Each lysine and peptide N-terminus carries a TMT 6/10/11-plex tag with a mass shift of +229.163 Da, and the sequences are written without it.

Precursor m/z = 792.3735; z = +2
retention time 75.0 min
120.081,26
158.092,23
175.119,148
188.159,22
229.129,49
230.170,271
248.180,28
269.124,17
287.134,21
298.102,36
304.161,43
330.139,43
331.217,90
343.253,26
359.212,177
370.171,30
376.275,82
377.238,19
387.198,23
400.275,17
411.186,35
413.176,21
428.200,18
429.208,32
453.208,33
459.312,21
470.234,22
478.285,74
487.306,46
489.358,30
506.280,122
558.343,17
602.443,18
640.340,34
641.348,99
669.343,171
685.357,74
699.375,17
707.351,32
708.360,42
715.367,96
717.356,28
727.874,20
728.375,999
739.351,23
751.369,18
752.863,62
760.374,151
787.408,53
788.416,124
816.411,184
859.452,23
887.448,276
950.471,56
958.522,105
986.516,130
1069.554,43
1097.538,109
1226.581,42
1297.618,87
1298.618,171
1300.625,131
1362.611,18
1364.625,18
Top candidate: EFYFAVM[Oxidation]M[Oxidation]ER - very high
Theoretical neutral mass: 1582.7363 Da
Precursor mass error: -2.4 ppm
Share of listed intensity explained: 45%
Order not fixed by the main ion series: none
Peak labels: 120.081 is Imm-F, 158.092 is y1-NH3, 175.119 is y1, 230.170 is tag ion, 287.134 is y2-NH3, 304.161 is y2, 331.217 is a1, 359.212 is b1, 387.198 is y3-CH4SO, 478.285 is a2, 506.280 is b2, 641.348 is a3, 669.343 is b3, 760.374 is p-CH4SO++, 788.416 is a4, 816.411 is b4, 859.452 is a5, 887.448 is b5, 958.522 is a6, 986.516 is b6, 1069.554 is b7-CH4SO

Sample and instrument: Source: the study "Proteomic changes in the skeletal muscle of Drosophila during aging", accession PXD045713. The sample material stems from Drosophila melanogaster. Enzyme used for proteolysis: trypsin. Instrument: Orbitrap Fusion, HCD.